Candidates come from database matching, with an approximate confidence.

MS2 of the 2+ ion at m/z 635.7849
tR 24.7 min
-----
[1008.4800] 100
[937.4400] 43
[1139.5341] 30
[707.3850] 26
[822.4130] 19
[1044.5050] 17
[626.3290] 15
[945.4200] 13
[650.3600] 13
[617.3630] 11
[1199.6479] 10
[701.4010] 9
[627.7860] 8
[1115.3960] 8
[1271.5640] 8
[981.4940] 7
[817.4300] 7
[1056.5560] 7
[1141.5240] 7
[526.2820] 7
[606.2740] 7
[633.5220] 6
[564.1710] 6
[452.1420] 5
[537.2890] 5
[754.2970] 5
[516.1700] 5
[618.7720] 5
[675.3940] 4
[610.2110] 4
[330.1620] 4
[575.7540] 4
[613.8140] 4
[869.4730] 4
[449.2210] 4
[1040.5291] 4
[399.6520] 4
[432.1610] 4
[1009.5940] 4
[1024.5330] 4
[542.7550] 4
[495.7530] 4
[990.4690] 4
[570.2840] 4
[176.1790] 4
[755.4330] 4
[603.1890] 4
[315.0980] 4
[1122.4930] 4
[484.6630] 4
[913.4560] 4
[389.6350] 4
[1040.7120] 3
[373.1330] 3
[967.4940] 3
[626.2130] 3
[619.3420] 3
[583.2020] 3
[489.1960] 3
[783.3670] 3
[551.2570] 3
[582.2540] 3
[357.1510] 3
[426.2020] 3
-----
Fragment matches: 1008.48 -> y9; 937.44 -> y8; 1139.53 -> y10; 707.39 -> y6; 822.41 -> y7; 650.36 -> y5; 564.17 -> b5; 990.47 -> y9-H2O; 603.19 -> b6-H2O; 1122.49 -> y10-NH3
Putative peptide: MMADDGLQSFR
ID confidence: firm
Other contenders: none close
Mods: none
Monoisotopic mass: 1269.5482 Da
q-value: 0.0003
Neutral mass: 1269.555 Da

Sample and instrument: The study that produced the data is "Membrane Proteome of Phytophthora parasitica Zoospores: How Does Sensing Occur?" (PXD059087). This one is from Phytophthora nicotianae. Digestion: trypsin. The instrument used was timsTOF Pro.